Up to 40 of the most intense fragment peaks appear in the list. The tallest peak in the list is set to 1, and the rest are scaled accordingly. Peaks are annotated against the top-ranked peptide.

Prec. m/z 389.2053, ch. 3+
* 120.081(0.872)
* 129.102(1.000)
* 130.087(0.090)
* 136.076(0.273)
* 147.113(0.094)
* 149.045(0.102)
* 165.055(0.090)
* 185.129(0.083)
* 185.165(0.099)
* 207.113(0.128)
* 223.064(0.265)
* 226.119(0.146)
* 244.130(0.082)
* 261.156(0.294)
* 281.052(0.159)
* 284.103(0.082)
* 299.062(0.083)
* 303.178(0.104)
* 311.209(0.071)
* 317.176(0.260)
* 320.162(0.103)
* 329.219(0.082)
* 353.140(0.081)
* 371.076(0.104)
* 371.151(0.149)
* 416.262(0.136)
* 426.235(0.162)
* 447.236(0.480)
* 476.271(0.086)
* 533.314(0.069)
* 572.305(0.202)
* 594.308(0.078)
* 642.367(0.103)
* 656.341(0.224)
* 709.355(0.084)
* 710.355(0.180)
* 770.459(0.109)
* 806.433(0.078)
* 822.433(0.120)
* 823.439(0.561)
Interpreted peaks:
| m/z | ion |
|---|---|
| 147.113 | y1 +K |
| 261.156 | y2 +N |
| 447.236 | y3 +W |
| 594.308 | y4 +F |
| 329.219 | b3 +KSI |
| 572.305 | b5 +NE |
| 129.102 | y1-H2O |
| 130.087 | y1-NH3 |
| 244.130 | y2-NH3 |
| 311.209 | b3-H2O |
| 426.235 | b4-NH3 |
| 120.081 | imm F |
Possible peptides:
1. KSINEFWNK - 99%
Calculated mass: 1164.5928 Da | Error: +1.1 ppm | Explained intensity: 46% | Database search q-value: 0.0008 | Protein: Kinetochore protein Spc25 (SPC25, Q9HBM1) | Location: 11-19 | Precursor neutral mass: 1164.594 Da | Stretches of unproven order: K1-I3, N4-E5

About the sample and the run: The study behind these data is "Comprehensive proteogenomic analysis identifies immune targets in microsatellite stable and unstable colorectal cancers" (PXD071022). Sampled organism(s): Homo sapiens. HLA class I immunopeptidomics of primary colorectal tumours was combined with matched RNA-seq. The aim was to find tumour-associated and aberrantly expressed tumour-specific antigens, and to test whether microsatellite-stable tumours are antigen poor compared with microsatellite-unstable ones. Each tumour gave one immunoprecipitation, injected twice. There was no protease digestion in this experiment. Instrument for these spectra: Orbitrap Ascend.